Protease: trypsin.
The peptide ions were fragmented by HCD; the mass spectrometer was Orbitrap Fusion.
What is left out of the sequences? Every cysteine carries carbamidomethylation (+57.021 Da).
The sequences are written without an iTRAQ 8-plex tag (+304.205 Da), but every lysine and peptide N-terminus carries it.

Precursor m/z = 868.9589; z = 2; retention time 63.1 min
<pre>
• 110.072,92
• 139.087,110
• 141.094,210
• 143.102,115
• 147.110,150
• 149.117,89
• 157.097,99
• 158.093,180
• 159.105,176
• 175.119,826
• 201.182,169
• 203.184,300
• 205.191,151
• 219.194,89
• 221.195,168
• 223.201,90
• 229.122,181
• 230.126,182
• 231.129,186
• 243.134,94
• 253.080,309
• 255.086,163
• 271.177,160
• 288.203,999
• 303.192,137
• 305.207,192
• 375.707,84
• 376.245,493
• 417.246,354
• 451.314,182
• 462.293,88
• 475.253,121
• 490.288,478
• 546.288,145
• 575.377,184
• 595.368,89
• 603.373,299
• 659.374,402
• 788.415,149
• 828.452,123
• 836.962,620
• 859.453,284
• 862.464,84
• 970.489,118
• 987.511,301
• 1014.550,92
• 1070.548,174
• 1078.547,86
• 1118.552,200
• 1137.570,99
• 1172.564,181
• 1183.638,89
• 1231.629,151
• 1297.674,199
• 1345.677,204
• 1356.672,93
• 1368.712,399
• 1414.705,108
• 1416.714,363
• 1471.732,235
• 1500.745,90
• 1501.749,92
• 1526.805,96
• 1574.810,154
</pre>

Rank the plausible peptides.
ANLM(ox)QAEIEELR - 0.99

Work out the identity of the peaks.
158.093 y1-NH3, 175.119 y1, 243.134 EI internal, 271.177 y2-NH3, 288.203 y2, 376.245 b1, 417.246 y3, 462.293 a2, 490.288 b2, 546.288 y4, 575.377 a3, 603.373 b3, 659.374 y5, 788.415 y6, 836.962 prec-CH4SO 2+, 859.453 y7, 970.489 y8-NH3, 987.511 y8, 1014.550 b7-CH4SO, 1070.548 y9-CH4SO, 1078.547 b7, 1183.638 y10-CH4SO, 1297.674 y11-CH4SO

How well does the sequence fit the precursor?
With a calculated m/z of 868.9613, the error comes to -2.8 ppm.

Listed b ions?
b1, b2, b3 and b7.

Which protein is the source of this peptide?
Myosin-4 (MYH4, Q9TV62), residues 1680 to 1691 (other genes whose proteins hold it: 7).